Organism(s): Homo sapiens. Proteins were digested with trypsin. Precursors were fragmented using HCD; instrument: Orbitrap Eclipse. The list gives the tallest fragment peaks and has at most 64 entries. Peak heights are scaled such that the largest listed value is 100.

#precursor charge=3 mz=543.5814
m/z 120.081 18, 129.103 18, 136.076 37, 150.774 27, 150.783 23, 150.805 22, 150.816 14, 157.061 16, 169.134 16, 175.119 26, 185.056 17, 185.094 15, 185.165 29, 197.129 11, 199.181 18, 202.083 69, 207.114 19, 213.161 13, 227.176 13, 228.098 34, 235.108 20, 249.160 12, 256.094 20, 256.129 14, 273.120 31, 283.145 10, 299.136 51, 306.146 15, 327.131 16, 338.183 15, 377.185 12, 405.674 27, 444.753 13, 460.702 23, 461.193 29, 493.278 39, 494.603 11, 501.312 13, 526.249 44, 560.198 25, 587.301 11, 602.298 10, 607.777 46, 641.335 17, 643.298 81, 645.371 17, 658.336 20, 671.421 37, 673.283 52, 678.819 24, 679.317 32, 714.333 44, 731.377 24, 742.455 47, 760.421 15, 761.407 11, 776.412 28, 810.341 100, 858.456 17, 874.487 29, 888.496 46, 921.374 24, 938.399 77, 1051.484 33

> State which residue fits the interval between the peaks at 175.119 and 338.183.
The peaks are 163.064 apart, matching tyrosine (Y) with residue mass 163.063.

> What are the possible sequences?
SNAAAYLQHLC[Cysteinyl]YR
Certainty: 90%
Not ruled out: -

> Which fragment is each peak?
175.119 y1; 338.183 y2; 560.198 y3; 673.283 y4; 810.341 y5; 405.674 y5++; 938.399 y6; 1051.484 y7; 526.249 y7++; 607.777 y8++; 643.298 y9++; 678.819 y10++; 714.333 y11++; 202.083 b2; 273.120 b3; 921.374 y6-NH3; 461.193 y6-NH3++; 185.056 b2-NH3; 256.094 b3-NH3; 327.131 b4-NH3; 207.114 int AY-CO; 235.108 int AY; 306.146 int AAY; 377.185 int AAAY; 136.076 Y immonium; 679.317 y10++ iso1